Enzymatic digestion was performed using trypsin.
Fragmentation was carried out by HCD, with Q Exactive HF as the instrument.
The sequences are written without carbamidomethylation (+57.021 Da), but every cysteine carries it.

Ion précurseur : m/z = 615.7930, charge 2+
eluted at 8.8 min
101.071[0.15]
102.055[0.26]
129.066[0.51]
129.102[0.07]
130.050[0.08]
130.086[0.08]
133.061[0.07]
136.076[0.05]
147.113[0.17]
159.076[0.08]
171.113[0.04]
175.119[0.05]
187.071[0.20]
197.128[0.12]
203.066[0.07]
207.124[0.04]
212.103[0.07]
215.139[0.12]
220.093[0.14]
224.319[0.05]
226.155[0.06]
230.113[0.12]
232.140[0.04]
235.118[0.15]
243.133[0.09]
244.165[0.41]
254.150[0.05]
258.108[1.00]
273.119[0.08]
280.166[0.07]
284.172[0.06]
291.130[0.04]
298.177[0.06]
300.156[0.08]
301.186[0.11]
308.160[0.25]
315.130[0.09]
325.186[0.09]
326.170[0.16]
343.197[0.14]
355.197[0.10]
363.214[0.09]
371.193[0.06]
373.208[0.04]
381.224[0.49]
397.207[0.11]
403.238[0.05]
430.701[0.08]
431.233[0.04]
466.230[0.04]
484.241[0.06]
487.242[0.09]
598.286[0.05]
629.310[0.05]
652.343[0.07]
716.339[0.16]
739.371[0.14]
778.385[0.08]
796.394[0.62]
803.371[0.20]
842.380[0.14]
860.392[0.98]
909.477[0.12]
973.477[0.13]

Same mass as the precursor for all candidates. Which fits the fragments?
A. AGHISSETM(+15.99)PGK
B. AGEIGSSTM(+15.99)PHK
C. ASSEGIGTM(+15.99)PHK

B fits best.

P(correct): 0.99
Peaks accounted for: b3 = 258.11; y8 = 860.39; y8-CH4SO = 796.39; b2 = 129.07; y3 = 381.22; immonium E = 102.06; y7 = 803.37; internal-GE = 187.07; y1 = 147.11; y6 = 716.34; internal-PH = 235.12; a2 = 101.07; y7-CH4SO = 739.37; a4 = 343.20; y8-H2O = 842.38; y9 = 973.48; y9-CH4SO = 909.48; a3 = 230.11; internal-EI-CO = 215.14; internal-EI = 243.13; y3-H2O = 363.21; y9++ = 487.24; internal-GE-CO = 159.08; y8++ = 430.70; y1-NH3 = 130.09; internal-GEI = 300.16; y6-CH4SO = 652.34; y1-H2O = 129.10; y2 = 284.17; b4 = 371.19; y5 = 629.31; internal-IG = 171.11; internal-PH-CO = 207.12